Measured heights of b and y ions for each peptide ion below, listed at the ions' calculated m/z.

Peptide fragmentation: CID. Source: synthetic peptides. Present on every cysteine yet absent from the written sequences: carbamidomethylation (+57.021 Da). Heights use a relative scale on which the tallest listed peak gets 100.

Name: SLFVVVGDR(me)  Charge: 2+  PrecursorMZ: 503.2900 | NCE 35
(189.135 4.0) (y1+)
(201.123 17.0) (b2+)
(304.162 20.0) (y2+)
(348.192 30.0) (b3+)
(361.183 100.0) (y3+)
(403.232 48.0) (y7++)
(447.260 57.0) (b4+)
(460.251 73.0) (y4+)
(546.329 49.0) (b5+)
(559.320 82.0) (y5+)
(645.397 73.0) (b6+)
(658.388 43.0) (y6+)
(702.419 15.0) (b7+)
(805.457 62.0) (y7+)
(817.445 4.0) (b8+)

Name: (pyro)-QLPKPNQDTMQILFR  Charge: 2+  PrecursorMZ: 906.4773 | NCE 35
(322.187 3.0) (y2+)
(435.271 6.0) (y3+)
(450.271 1.0) (b4+)
(454.755 2.0) (y7++)
(547.324 2.0) (b5+)
(548.355 8.0) (y4+)
(661.367 2.0) (b6+)
(676.414 6.0) (y5+)
(681.845 21.0) (y11++)
(689.345 1.0) (b12++)
(745.887 3.0) (b13++)
(789.425 1.0) (b7+)
(794.419 46.0) (y13++)
(807.455 6.0) (y6+)
(819.421 1.0) (b14++)
(850.961 1.0) (y14++)
(908.502 3.0) (y7+)
(1005.500 2.0) (b9+)
(1023.529 16.0) (y8+)
(1136.541 1.0) (b10+)
(1151.588 10.0) (y9+)
(1264.599 2.0) (b11+)
(1265.631 6.0) (y10+)
(1362.683 100.0) (y11+)
(1377.683 3.0) (b12+)
(1490.778 3.0) (y12+)
(1587.831 2.0) (y13+)
(1637.836 1.0) (b14+)

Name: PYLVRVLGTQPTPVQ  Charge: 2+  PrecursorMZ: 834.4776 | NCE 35
(261.123 1.0) (b2+)
(343.198 39.0) (y3+)
(374.207 3.0) (b3+)
(444.245 3.0) (y4+)
(473.276 2.0) (b4+)
(541.298 68.0) (y5+)
(612.859 2.0) (b11++)
(629.377 11.0) (b5+)
(663.382 11.0) (b12++)
(669.357 30.0) (y6+)
(704.420 2.0) (y13++)
(711.909 3.0) (b13++)
(728.445 17.0) (b6+)
(761.443 55.0) (b14++)
(770.404 14.0) (y7+)
(827.426 2.0) (y8+)
(841.529 75.0) (b7+)
(898.551 23.0) (b8+)
(940.510 9.0) (y9+)
(999.599 53.0) (b9+)
(1039.578 7.0) (y10+)
(1127.657 100.0) (b10+)
(1195.679 8.0) (y11+)
(1224.710 2.0) (b11+)
(1294.748 4.0) (y12+)
(1325.758 66.0) (b12+)
(1407.832 2.0) (y13+)
(1521.879 4.0) (b14+)

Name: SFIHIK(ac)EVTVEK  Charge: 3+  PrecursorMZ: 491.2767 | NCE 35
(235.108 12.0) (b2+)
(243.129 2.0) (b4++)
(352.695 1.0) (y6++)
(375.224 2.0) (y3+)
(384.724 7.0) (b6++)
(437.748 2.0) (y7++)
(449.245 2.0) (b7++)
(476.271 5.0) (y4+)
(485.251 34.0) (b4+)
(549.303 1.0) (b9++)
(562.819 6.0) (y9++)
(575.340 3.0) (y5+)
(619.361 100.0) (y10++)
(663.359 2.0) (b11++)
(692.895 4.0) (y11++)
(704.383 7.0) (y6+)
(897.483 1.0) (b7+)

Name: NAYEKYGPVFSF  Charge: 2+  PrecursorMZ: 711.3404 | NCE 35
(253.118 30.0) (y2+)
(349.151 50.0) (b3+)
(400.187 36.0) (y3+)
(478.193 41.0) (b4+)
(511.751 3.0) (b9++)
(585.285 31.0) (b10++)
(596.308 80.0) (y5+)
(606.288 23.0) (b5+)
(618.800 100.0) (y10++)
(628.801 76.0) (b11++)
(653.329 39.0) (y6+)
(654.319 15.0) (y11++)
(769.352 36.0) (b6+)
(816.393 41.0) (y7+)
(826.373 70.0) (b7+)
(923.426 2.0) (b8+)
(944.488 52.0) (y8+)
(1022.494 85.0) (b9+)
(1073.530 91.0) (y9+)
(1169.563 63.0) (b10+)
(1236.594 71.0) (y10+)
(1256.595 1.0) (b11+)

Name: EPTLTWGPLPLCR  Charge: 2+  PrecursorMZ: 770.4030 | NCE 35
(335.150 6.0) (y2+)
(441.234 2.0) (b4+)
(448.234 1.0) (y3+)
(499.766 1.0) (y8++)
(542.282 4.0) (b5+)
(545.286 69.0) (y4+)
(550.289 2.0) (y9++)
(606.832 3.0) (y10++)
(657.355 4.0) (y11++)
(658.370 1.0) (y5+)
(705.882 2.0) (y12++)
(728.361 8.0) (b6+)
(755.423 39.0) (y6+)
(785.383 3.0) (b7+)
(812.445 100.0) (y7+)
(995.520 7.0) (b9+)
(998.524 53.0) (y8+)
(1099.572 25.0) (y9+)
(1205.656 2.0) (b11+)
(1212.656 2.0) (y10+)

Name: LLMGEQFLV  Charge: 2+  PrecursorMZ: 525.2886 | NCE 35
(227.175 14.3) (b2+)
(231.170 14.3) (y2+)
(378.239 28.6) (y3+)
(506.297 42.9) (y4+)
(544.280 50.0) (b5+)
(672.339 50.0) (b6+)
(692.361 14.3) (y6+)
(819.407 50.0) (b7+)
(932.491 100.0) (b8+)

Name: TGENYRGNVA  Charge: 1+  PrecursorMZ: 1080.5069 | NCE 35
(402.162 2.0) (b4+)
(516.289 4.0) (y5+)
(565.225 8.0) (b5+)
(679.352 13.0) (y6+)
(721.326 44.0) (b6+)
(778.348 3.0) (b7+)
(793.395 100.0) (y7+)
(892.391 19.0) (b8+)
(922.438 8.0) (y8+)
(979.459 7.0) (y9+)
(991.459 33.0) (b9+)

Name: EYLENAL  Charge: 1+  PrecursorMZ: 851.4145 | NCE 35
(293.113 2.0) (b2+)
(317.182 1.0) (y3+)
(406.197 3.0) (b3+)
(446.225 5.0) (y4+)
(535.240 8.0) (b4+)
(559.309 12.0) (y5+)
(649.283 16.0) (b5+)
(720.320 100.0) (b6+)